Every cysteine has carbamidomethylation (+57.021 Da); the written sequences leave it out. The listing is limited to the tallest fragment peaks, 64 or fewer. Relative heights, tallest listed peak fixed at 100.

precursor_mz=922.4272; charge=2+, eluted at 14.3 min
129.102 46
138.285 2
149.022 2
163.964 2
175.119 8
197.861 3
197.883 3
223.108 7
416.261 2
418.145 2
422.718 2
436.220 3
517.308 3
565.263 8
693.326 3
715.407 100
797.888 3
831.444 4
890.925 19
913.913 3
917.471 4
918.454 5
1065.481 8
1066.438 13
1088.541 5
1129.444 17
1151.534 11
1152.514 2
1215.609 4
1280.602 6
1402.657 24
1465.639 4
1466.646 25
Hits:
1) SYKGEQSM(ox)SDPTTQLR (prob. 99%)
Mods: oxidation on M8 | Molecular formula: C75H122N22O30S | Theoretical neutral mass: 1842.8418 Da | Error: -1.1 ppm | Share of listed intensity explained: 49% | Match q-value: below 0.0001 | Protein's organism: Sordaria macrospora | Precursor neutral mass: 1842.840 Da | Order not fixed by the main ion series: S1-K3, S7-M8, S9-D10, P11-T12, Q14-L15
Peak assignments: y1 at 175.119, a2 at 223.108, y3 at 416.261, b4 at 436.220, y4 at 517.308, b5 at 565.263, b6 at 693.326, y6 at 715.407, precursor-NH3^2 at 913.913, y8 at 917.471, b10 at 1129.444, y10 at 1151.534, y13 at 1465.639

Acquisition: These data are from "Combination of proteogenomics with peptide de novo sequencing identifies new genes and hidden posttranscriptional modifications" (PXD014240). The sample was taken from Sordaria macrospora. Digestion was done with trypsin.